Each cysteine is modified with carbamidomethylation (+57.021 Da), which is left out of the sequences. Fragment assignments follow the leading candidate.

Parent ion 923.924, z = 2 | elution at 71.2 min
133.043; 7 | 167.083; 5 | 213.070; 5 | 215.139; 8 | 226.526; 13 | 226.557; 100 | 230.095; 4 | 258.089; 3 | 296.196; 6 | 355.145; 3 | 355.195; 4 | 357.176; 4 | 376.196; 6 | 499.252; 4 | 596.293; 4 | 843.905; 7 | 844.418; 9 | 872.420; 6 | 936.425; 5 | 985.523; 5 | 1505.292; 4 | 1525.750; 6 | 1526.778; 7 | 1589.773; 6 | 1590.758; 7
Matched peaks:
| m/z | ion |
|---|---|
| 133.043 | a1 |
| 230.095 | a2 |
| 258.089 | b2 |
| 355.145 | b3 |
| 376.196 | y3 |
| 843.905 | y15++ |
| 936.425 | y8 |
| 1589.773 | y14 |
Match: CPPSDQLLNALM[+15.9949]DNSR - 90%
Modified residues: oxidation on M12; Elemental formula: C74H123N23O28S2; Calculated monoisotopic mass: 1845.8349 Da; Matched intensity: 17%; Neutral mass: 1845.833 Da; Stretches of unproven order: S4-L8, N9-D13, N14-R16

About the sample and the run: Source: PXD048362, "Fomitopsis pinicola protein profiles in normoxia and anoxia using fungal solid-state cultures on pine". The sample analysed here came from Fomitopsis pinicola. The protease used was trypsin. Instrument for these spectra: Orbitrap Exploris 480.